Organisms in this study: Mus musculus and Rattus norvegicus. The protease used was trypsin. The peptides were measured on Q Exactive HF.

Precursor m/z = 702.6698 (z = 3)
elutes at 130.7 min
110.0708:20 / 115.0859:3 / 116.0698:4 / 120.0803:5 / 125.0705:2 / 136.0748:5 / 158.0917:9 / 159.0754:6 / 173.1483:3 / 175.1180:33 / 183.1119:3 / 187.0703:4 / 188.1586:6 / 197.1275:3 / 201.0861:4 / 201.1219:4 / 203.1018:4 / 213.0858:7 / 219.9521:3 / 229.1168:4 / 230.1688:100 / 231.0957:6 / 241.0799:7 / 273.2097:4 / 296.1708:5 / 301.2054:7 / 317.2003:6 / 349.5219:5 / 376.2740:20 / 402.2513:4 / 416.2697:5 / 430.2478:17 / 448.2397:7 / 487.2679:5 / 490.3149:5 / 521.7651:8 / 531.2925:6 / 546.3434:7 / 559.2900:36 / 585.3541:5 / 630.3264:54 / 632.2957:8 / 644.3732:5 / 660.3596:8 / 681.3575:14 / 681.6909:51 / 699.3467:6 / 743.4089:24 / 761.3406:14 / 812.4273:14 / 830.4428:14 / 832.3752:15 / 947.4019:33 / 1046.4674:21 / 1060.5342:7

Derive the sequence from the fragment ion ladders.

For the precursor at m/z 702.6698 in charge state 3+, the neutral mass is 2104.988 Da.

Take water plus a proton (19.018) as the start and read the y series from the C-terminus:
y1 175.1180: +156.1002 = R
y 632.2957: +457.1777 = a gap that this step does not resolve
y 761.3406: +129.0449 = E
y 832.3752: +71.0346 = A
y 947.4019: +115.0267 = D
y 1046.4674: +99.0655 = V
From: last y ion; to: whole peptide (MH+); difference: 1059.53 = a gap that this step does not resolve

b-ion ladder, read starting at the N-terminus, from a single proton (1.007):
b1 301.2054: +300.1981 = A with the terminal +229.16
b2 430.2478: +129.0424 = E
b3 559.2900: +129.0422 = E
b4 630.3264: +71.0364 = A
b5 743.4089: +113.0825 = L/I
b6 830.4428: +87.0339 = S
b8 1060.5342: +230.0914 = a mass that would fit E + T, or M + V

That gives [+229.1629]-AEEALS<230.0914>VDAE<457.1777>R; these steps do not settle the rest. Each L may be isoleucine.

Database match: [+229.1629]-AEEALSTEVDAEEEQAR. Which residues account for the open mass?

230.0914 Da is TE, whose residues add up to 230.090.
457.1777 Da is EEQA, whose residues add up to 457.181.
Its calculated mass is 2104.996 Da, and the precursor gives 2104.988.

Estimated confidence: 0.99
Matched peaks:
tag ion 230.1688
b4 630.3264
b3 559.2900
y1 175.1180
y8 947.4019
b5 743.4089
y9 1046.4674
b2 430.2478
y7 832.3752
b6 830.4428
b6-H2O 812.4273
y6 761.3406
y1-NH3 158.0917
y5 632.2957
b1 301.2054
internal-TE-H2O 213.0858
b8 1060.5342
a3 531.2925
internal-TE 231.0957
internal-DA-CO 159.0754
a2 402.2513
internal-LS 201.1219
internal-DA 187.0703
internal-EA 201.0861
internal-EV 229.1168
internal-TE-CO 203.1018
a1 273.2097
internal-LS-H2O 183.1119